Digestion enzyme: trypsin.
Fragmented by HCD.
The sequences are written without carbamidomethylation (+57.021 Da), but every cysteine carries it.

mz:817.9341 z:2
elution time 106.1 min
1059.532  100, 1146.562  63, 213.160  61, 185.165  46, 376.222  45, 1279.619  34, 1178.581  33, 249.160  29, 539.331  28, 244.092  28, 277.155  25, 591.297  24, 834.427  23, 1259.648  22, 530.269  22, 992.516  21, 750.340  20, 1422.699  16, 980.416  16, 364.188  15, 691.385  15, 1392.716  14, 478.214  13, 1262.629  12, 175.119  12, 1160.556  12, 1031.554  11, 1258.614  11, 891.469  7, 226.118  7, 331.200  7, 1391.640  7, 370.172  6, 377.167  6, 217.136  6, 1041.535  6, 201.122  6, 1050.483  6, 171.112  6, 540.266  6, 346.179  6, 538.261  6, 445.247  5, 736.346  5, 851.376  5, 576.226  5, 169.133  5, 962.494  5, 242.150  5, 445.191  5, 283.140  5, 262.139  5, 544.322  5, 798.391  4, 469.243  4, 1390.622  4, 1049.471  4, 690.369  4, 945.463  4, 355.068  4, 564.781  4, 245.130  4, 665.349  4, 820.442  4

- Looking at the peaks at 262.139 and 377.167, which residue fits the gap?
  The spacing of 115.028 matches aspartate (D), whose residue mass is 115.027.

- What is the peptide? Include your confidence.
  VIYLSPQGSVLTDDK
Chance of being right: 0.99

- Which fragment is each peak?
  185.165 (a2) | 201.122 (internal-LS) | 213.160 (b2) | 226.118 (internal-PQ) | 249.160 (internal-IY-CO) | 262.139 (y2) | 277.155 (internal-IY) | 283.140 (internal-PQG) | 346.179 (internal-YLS-H2O) | 364.188 (internal-YLS) | 370.172 (internal-SPQG) | 376.222 (b3) | 377.167 (y3) | 445.191 (internal-LTDD) | 469.243 (internal-PQGSV) | 478.214 (y4) | 530.269 (y10++) | 564.781 (y11-H2O++) | 591.297 (y5) | 690.369 (y6) | 834.427 (y8) | 1059.532 (y10) | 1146.562 (y11) | 1259.648 (y12) | 1422.699 (y13)

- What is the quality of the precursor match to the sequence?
  -1.6 ppm, based on a calculated m/z of 817.9354.